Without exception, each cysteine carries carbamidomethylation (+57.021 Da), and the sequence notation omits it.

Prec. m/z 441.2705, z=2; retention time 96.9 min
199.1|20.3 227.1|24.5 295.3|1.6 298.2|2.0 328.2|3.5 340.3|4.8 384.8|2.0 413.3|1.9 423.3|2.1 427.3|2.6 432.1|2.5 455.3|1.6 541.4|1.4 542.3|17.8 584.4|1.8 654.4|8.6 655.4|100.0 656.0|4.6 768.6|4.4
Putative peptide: LLLDELR(+10.01)
Reliability: 50%
Not ruled out: IIIDELR(+10.01), 50%
The I/L forms fit the peaks equally well.
Neutral mass: 880.526 Da
Peaks accounted for for the leading candidate:
- 199.1: a2
- 227.1: b2
- 298.2: y2
- 328.2: y5++
- 340.3: b3
- 384.8: y6++
- 427.3: y3
- 455.3: b4
- 542.3: y4
- 584.4: b5
- 655.4: y5
- 768.6: y6

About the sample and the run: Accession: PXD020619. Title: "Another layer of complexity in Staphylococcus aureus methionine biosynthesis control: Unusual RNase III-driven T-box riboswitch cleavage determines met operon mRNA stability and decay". The sample analysed here came from Staphylococcus aureus subsp. aureus str. Newman. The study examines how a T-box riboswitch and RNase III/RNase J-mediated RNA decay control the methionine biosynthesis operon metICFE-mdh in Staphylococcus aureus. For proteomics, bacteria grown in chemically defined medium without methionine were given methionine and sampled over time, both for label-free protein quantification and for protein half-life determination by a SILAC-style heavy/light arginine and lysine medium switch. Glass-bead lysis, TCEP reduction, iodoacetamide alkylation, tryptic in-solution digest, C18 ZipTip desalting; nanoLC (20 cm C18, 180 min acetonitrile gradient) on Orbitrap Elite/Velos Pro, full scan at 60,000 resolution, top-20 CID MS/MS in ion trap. Cleaved with trypsin. The technique used to fragment the peptides was CID. Fragments were measured at unit resolution, so match them within 0.5 m/z.